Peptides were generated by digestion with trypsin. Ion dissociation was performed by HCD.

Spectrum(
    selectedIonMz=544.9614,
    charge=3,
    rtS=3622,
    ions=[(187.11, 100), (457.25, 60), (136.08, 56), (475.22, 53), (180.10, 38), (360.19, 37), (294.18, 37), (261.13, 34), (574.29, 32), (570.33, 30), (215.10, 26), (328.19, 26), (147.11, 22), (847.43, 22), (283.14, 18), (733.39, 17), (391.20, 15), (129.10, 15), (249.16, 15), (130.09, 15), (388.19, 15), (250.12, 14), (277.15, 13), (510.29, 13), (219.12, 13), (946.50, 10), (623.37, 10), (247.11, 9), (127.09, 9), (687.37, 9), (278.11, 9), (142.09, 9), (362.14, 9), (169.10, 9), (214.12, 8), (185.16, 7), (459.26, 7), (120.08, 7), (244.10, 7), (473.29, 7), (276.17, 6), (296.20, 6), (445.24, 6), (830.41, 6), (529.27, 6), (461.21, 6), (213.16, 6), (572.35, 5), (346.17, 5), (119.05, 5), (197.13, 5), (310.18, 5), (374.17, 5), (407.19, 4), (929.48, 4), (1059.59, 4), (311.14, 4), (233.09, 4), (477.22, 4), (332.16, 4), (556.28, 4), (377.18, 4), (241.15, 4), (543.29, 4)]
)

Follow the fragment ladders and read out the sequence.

Precursor m/z 544.9614, charge 3+, neutral mass 1631.862 Da.

y-ion series, C-terminus onward, starting at 19.018 (water plus a proton):
y1 147.11: +128.09 = K
y2 294.18: +147.07 = F
y3 457.25: +163.07 = Y
y4 570.33: +113.08 = L/I
y5 733.39: +163.06 = Y
y6 847.43: +114.04 = N
y7 946.50: +99.07 = V
y8 1059.59: +113.09 = L/I
Step from the last y ion to MH+: 573.28 = a gap that this step does not resolve

We read the b series from the N-terminus, starting from a proton (1.007):
b2 215.10: +214.09 = a gap, perhaps D + V
b3 328.19: +113.09 = L/I
b4 475.22: +147.03 = M(+15.99)
b5 574.29: +99.07 = V
b6 687.37: +113.08 = L/I

These steps get as far as [214.09]LM(ox)VLVNYLYFK, leaving the gaps open. Any L could be I.

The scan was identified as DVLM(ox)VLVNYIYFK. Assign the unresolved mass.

214.09 Da is DV, whose residues add up to 214.095.
Peptide mass: 1631.863 Da (calculated).

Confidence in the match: 99%
Peak assignments: imm F = 120.08 | y1-18 = 129.10 | y1-17 = 130.09 | imm Y = 136.08 | y1 = 147.11 | int(VL-28) = 185.16 | a2 = 187.11 | int(VL) = 213.16 | int(VN) = 214.12 | b2 = 215.10 | int(M(ox)V-28) = 219.12 | int(M(ox)V) = 247.11 | int(NY-28) = 250.12 | int(LM(ox)) = 261.13 | y2-18 = 276.17 | y2-17 = 277.15 | int(NY) = 278.11 | int(YF-28) = 283.14 | y2 = 294.18 | b3-18 = 310.18 | int(YF) = 311.14 | b3 = 328.19 | int(VLM(ox)) = 360.19 | int(VNY) = 377.18 | int(NYI) = 391.20 | y3 = 457.25 | int(VLM(ox)V) = 459.26 | b4 = 475.22 | b5-64 = 510.29 | b5-18 = 556.28 | y4 = 570.33 | b5 = 574.29 | b6-64 = 623.37 | b6 = 687.37 | y5 = 733.39 | y6-17 = 830.41 | y6 = 847.43 | y7-17 = 929.48 | y7 = 946.50 | y8 = 1059.59